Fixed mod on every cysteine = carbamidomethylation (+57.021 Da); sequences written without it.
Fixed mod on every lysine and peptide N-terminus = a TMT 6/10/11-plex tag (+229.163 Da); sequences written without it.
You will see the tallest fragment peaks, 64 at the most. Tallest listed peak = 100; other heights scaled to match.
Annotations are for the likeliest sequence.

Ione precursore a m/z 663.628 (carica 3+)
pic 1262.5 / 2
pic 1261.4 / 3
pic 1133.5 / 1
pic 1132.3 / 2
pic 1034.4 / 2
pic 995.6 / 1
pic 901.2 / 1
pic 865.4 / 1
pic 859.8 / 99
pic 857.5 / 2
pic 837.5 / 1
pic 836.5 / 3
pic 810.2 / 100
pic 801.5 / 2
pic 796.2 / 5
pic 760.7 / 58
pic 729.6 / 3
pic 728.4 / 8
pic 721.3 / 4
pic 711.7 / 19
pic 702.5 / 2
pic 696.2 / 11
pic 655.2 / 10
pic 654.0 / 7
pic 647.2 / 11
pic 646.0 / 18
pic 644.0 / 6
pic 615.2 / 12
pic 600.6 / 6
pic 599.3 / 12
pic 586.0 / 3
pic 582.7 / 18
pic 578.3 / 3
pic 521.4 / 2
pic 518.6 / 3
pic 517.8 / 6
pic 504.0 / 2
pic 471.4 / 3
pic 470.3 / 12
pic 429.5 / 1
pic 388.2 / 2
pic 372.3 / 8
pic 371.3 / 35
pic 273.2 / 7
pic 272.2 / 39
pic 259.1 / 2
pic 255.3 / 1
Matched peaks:
* 272.2 = y2+
* 371.3 = y3+
* 372.3 = y3+ isotope
* 470.3 = y4+
* 471.4 = y4+ isotope
* 517.8 = b7-H3PO4++
* 521.4 = b2+
* 582.7 = b8-H3PO4++
* 586.0 = y10-H3PO4++
* 599.3 = y5+
* 696.2 = b9++
* 711.7 = b10-H3PO4++
* 721.3 = b4+
* 728.4 = y6+
* 729.6 = y6+ isotope
* 760.7 = b10++ or b11-H3PO4++
* 810.2 = b11++ or b12-H3PO4++
* 836.5 = b5+
* 837.5 = b5+ isotope
* 857.5 = y7+
* 859.8 = b12++
* 1034.4 = b7-H3PO4+
* 1261.4 = b8+
* 1262.5 = b8+ isotope
Call: YQEADS[Phospho]EEEEVVPR
Estimated confidence: secure, 99%
PTMs: phosphorylation on S6 | Monoisotopic mass: 1987.8615 Da | Explained intensity: 81% | Bonds covered: 9 of 13 | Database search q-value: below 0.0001 | Protein's organism: Homo sapiens | Order not shown by the fragments: Y1-Q2, E3-A4, S6-E7, P13-R14

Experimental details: The sample comes from Homo sapiens. Conditions of this sample: strain: ALL-5 primary acute lymphoblastic leukemia cells; material: cells (G1 phase, elutriated); health: acute lymphoblastic leukemia; medium: Iscove's Modified Dulbecco's Medium with supplements; extract: phosphopeptide enriched (TiO2 and Fe-NTA). Digestion enzyme: trypsin. Instrument of acquisition: Orbitrap Fusion Lumos. Expect fragment mass errors of up to 0.5 m/z.